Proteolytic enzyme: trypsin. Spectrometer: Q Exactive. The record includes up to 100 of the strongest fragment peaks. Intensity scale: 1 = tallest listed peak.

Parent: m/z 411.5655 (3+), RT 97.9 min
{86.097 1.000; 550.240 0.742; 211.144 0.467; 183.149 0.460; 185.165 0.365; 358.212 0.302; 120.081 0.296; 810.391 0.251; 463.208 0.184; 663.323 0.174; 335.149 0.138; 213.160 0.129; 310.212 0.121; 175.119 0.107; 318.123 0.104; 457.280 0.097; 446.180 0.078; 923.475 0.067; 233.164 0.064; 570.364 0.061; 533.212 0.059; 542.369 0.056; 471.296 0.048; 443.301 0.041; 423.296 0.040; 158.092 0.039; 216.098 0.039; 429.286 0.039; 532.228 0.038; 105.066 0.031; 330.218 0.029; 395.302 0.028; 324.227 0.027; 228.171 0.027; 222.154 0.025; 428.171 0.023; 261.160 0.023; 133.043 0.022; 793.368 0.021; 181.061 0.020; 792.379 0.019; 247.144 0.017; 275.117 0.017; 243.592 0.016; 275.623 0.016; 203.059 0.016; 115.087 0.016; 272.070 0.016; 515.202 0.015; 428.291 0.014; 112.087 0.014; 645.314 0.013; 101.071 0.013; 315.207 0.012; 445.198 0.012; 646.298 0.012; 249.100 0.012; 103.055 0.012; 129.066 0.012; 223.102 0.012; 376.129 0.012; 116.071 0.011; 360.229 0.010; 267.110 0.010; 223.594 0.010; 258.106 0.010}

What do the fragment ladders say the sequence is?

Precursor record: m/z 411.5655 | charge 3+ | neutral mass 1231.675 Da.

y series (read from the C-terminus; start 19.018, water plus a proton):
y1 175.119: +156.101 = R
y2 335.149: +160.030 = C(+57.02)
y3 463.208: +128.059 = Q
y4 550.240: +87.032 = S
y5 663.323: +113.083 = L/I
y6 810.391: +147.068 = F
y7 923.475: +113.084 = L/I
End of the y ladder to MH+: 309.21 = an unassigned stretch

Start at 1.007 (a proton) and follow the b series from the N-terminus:
b2 213.160: +212.153 = a gap that could be L/I + V
b3 310.212: +97.052 = P
b4 423.296: +113.084 = L/I
b5 570.364: +147.068 = F

Partial sequence: [gap 212.153]PLFLSQC(+57.02)R. L = Leu or Ile.

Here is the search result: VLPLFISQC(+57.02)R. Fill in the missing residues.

VL weighs 212.152, for the gap of 212.153.
Calculated mass 1231.675 Da; observed 1231.675 Da.

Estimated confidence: 99%
Peak labels: 86.097 -> imm. L/I; 550.240 -> y4; 211.144 -> internal-LP; 183.149 -> internal-LP-CO; 185.165 -> a2; 358.212 -> internal-PLF; 120.081 -> imm. F; 810.391 -> y6; 463.208 -> y3; 663.323 -> y5; 335.149 -> y2; 213.160 -> b2; 310.212 -> b3; 175.119 -> y1; 318.123 -> y2-NH3; 446.180 -> y3-NH3; 923.475 -> y7; 233.164 -> internal-LF-CO; 570.364 -> b5; 533.212 -> y4-NH3; 542.369 -> a5; 471.296 -> internal-LPLF; 423.296 -> b4; 158.092 -> y1-NH3; 216.098 -> internal-SQ; 532.228 -> y4-H2O; 395.302 -> a4; 324.227 -> internal-LPL; 261.160 -> internal-LF; 133.043 -> imm. C(cam); 793.368 -> y6-NH3; 792.379 -> y6-H2O; 275.623 -> y4^2; 112.087 -> imm. R-NH3; 645.314 -> y5-H2O; 101.071 -> imm. Q; 445.198 -> y3-H2O; 646.298 -> y5-NH3; 376.129 -> internal-SQC(+57.02); 267.110 -> y4-NH3^2; 223.594 -> y3-NH3^2